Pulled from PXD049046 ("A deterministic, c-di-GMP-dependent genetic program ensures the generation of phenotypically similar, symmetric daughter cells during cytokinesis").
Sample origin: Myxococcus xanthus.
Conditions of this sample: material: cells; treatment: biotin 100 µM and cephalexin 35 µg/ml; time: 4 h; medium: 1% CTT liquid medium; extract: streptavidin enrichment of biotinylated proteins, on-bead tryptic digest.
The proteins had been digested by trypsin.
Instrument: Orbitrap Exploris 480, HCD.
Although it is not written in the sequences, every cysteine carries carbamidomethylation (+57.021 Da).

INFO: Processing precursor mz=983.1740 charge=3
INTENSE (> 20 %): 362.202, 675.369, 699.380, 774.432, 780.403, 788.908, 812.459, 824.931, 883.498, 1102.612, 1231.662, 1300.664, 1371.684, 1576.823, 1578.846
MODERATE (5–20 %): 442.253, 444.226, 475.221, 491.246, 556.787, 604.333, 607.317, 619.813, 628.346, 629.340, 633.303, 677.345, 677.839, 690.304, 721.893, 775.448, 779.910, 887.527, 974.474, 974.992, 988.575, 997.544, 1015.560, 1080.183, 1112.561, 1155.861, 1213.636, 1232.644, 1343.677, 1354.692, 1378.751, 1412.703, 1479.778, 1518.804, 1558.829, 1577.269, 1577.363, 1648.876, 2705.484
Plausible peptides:
1. TRGELAAIANDTSAPTFENTIVALESAGK (prob. 99%)
Mods: none; Molecular formula: C126H207N35O46; Cleavages seen: 20 of 28; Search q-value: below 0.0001
Annotated peaks: 362.202 -> y4, 491.246 -> y5, 604.333 -> y6, 675.369 -> y7, 774.432 -> y8, 887.527 -> y9, 988.575 -> y10, 1102.612 -> y11, 1231.662 -> y12, 1479.778 -> y14, 1576.823 -> y15, 788.908 -> y15++, 444.226 -> b4, 628.346 -> b6, 699.380 -> b7, 812.459 -> b8, 883.498 -> b9, 442.253 -> b9++, 997.544 -> b10, 1112.561 -> b11, 556.787 -> b11++, 1213.636 -> b12, 607.317 -> b12++, 1300.664 -> b13, 1371.684 -> b14, 1558.829 -> y15-H2O, 779.910 -> y15-H2O++, 780.403 -> y15-NH3++, 677.345 -> b14-H2O++, 677.839 -> b14-NH3++, 475.221 -> internal-PTFE